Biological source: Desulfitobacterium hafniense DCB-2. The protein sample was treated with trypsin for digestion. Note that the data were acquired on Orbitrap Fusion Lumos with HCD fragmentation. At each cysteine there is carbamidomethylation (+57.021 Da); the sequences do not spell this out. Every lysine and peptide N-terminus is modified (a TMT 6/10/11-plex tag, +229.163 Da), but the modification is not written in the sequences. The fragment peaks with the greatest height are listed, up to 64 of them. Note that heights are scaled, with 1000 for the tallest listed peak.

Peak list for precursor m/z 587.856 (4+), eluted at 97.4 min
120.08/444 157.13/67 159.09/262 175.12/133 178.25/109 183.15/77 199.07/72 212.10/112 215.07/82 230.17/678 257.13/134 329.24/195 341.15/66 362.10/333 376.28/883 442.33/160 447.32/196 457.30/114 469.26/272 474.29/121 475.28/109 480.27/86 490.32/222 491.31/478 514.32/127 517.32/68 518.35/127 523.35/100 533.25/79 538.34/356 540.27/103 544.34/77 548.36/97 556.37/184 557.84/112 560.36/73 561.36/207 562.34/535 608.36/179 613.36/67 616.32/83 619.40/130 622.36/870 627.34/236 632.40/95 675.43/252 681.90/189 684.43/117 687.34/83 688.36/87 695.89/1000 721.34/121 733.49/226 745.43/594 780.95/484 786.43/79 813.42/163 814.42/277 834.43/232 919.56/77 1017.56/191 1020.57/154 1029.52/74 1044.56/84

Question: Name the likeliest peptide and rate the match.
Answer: QKPTNSEFVALLADK - 99%

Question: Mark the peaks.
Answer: {"F immonium": 120.08, "tag ion": 230.17, "y1": 376.28, "b4²⁺": 457.30, "y2": 491.31, "b5²⁺": 514.32, "y3-H2O": 544.34, "KPT internal": 556.37, "b6²⁺": 557.84, "y3": 562.34, "b7-H2O²⁺": 613.36, "b7²⁺": 622.36, "y4": 675.43, "b8²⁺": 695.89, "b9²⁺": 745.43, "b10²⁺": 780.95}

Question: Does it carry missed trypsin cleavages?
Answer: Zero.

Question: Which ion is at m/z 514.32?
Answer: The peak at m/z 514.32 comes from b5²⁺, that is, the first 5 residues (QKPTN), charge 2+.

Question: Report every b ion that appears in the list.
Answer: b4, b5, b6, b7, b8, b9 and b10.